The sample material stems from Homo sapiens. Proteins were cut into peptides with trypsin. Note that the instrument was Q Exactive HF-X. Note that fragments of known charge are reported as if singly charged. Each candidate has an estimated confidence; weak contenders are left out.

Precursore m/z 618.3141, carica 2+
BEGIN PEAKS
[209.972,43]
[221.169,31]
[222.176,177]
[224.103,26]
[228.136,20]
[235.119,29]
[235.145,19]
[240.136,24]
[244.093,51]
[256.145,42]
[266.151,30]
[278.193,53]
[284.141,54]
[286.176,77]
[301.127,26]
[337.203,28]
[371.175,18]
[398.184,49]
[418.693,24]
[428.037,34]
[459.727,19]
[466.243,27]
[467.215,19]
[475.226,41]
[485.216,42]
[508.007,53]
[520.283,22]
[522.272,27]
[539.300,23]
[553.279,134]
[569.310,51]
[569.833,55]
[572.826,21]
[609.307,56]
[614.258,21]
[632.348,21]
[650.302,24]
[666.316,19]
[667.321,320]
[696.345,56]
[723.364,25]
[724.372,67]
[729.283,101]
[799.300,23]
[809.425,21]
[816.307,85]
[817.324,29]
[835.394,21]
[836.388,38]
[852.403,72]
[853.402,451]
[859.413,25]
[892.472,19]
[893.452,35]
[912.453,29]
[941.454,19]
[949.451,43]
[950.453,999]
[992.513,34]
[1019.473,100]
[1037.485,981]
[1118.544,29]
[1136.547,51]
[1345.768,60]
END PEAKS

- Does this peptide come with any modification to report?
  Yes - a SILAC label on K11.

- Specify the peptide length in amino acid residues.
  The peptide is 11 residues long.

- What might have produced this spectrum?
  VVSPWNSEDAK[Label:2H(4)], 99%

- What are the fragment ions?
  222.176: y2, 256.145: internal PW-CO, 284.141: internal PW, 286.176: b3, 337.203: y3, 398.184: internal PWN, 418.693: y7-NH3++, 466.243: y4, 467.215: y8-NH3++, 485.216: internal SPWN, 553.279: y5, 569.310: b5, 609.307: precursor-H2O++, 614.258: internal PWNSE, 667.321: y6, 729.283: internal PWNSED, 835.394: y7-H2O, 853.402: y7, 950.453: y8, 1019.473: y9-H2O, 1037.485: y9, 1118.544: y10-H2O, 1136.547: y10

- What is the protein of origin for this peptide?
  Pyruvate dehydrogenase E1 component subunit beta, mitochondrial (PDHB, P11177), residues 174 to 184.

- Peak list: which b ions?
  b3 and b5.

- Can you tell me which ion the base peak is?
  The peak at m/z 950.453 is assigned to y8, which represents the last 8 residues (PWNSEDAK), charge 1+.